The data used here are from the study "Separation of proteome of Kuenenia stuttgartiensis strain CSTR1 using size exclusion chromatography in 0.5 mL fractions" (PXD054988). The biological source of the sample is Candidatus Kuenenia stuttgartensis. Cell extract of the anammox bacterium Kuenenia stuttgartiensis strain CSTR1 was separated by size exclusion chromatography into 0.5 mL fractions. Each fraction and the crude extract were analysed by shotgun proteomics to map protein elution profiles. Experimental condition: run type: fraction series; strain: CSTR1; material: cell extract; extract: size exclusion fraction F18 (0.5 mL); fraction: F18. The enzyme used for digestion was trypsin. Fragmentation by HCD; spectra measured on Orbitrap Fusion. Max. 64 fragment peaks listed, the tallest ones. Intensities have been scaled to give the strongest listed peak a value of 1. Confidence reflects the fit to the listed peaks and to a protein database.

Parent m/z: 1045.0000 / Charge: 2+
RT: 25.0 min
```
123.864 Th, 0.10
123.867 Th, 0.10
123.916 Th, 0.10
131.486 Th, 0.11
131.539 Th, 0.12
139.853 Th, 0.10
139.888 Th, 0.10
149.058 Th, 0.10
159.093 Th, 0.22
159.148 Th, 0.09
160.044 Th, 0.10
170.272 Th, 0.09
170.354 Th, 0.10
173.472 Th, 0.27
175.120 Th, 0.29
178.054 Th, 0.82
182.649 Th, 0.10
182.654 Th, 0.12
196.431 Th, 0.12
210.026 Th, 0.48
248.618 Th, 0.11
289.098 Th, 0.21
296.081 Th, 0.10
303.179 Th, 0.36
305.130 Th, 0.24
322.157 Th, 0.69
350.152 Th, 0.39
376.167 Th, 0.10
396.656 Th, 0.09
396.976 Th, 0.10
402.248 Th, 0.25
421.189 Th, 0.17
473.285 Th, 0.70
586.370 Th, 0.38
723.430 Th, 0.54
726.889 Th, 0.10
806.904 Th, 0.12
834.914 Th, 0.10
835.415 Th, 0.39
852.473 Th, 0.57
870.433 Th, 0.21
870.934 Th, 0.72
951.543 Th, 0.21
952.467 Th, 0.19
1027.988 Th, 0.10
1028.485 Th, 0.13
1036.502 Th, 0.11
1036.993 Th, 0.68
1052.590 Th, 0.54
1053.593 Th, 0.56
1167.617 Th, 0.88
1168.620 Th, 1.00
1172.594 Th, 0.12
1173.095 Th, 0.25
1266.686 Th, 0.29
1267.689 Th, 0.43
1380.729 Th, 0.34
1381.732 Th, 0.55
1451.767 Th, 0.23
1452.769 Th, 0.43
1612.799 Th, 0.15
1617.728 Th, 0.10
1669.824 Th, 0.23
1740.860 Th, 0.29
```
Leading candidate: WYAGC[Carbamidomethyl]ANVDTVEHLAVQR
Estimated confidence: confident
Modified residues: carbamidomethylation on C5 | Error: +0.4 ppm | Protein: Serine hydroxymethyltransferase (glyA, A0A2C9CE24) | Location: 60-77 | Taxon: Kuenenia stuttgartiensis | Precursor neutral mass: 2087.985 Da | Residues whose order the peaks leave open: W1-Y2, G4-C5
Matched peaks:
```
123.864 Th, 0.10 <?>
123.867 Th, 0.10 <?>
123.916 Th, 0.10 <?>
131.486 Th, 0.11 <?>
131.539 Th, 0.12 <?>
139.853 Th, 0.10 <?>
139.888 Th, 0.10 <?>
149.058 Th, 0.10 <?>
159.093 Th, 0.22 <imm(W)>
159.148 Th, 0.09 <?>
160.044 Th, 0.10 <?>
170.272 Th, 0.09 <?>
170.354 Th, 0.10 <?>
173.472 Th, 0.27 <?>
175.120 Th, 0.29 <y1>
178.054 Th, 0.82 <?>
182.649 Th, 0.10 <?>
182.654 Th, 0.12 <?>
196.431 Th, 0.12 <?>
210.026 Th, 0.48 <?>
248.618 Th, 0.11 <?>
289.098 Th, 0.21 <int. AGC[Carbamidomethyl]>
296.081 Th, 0.10 <?>
303.179 Th, 0.36 <y2>
305.130 Th, 0.24 <?>
322.157 Th, 0.69 <a2>
350.152 Th, 0.39 <b2>
376.167 Th, 0.10 <?>
396.656 Th, 0.09 <?>
396.976 Th, 0.10 <?>
402.248 Th, 0.25 <y3>
421.189 Th, 0.17 <b3>
473.285 Th, 0.70 <y4>
586.370 Th, 0.38 <y5>
723.430 Th, 0.54 <y6>
726.889 Th, 0.10 <?>
806.904 Th, 0.12 <?>
834.914 Th, 0.10 <y15^2>
835.415 Th, 0.39 <?>
852.473 Th, 0.57 <y7>
870.433 Th, 0.21 <y16^2>
870.934 Th, 0.72 <?>
951.543 Th, 0.21 <y8>
952.467 Th, 0.19 <?>
1027.988 Th, 0.10 <?>
1028.485 Th, 0.13 <?>
1036.502 Th, 0.11 <?>
1036.993 Th, 0.68 <?>
1052.590 Th, 0.54 <y9>
1053.593 Th, 0.56 <y9 13C>
1167.617 Th, 0.88 <y10>
1168.620 Th, 1.00 <y10 13C>
1172.594 Th, 0.12 <?>
1173.095 Th, 0.25 <?>
1266.686 Th, 0.29 <y11>
1267.689 Th, 0.43 <y11 13C>
1380.729 Th, 0.34 <y12>
1381.732 Th, 0.55 <y12 13C>
1451.767 Th, 0.23 <y13>
1452.769 Th, 0.43 <?>
1612.799 Th, 0.15 <?>
1617.728 Th, 0.10 <?>
1669.824 Th, 0.23 <?>
1740.860 Th, 0.29 <?>
```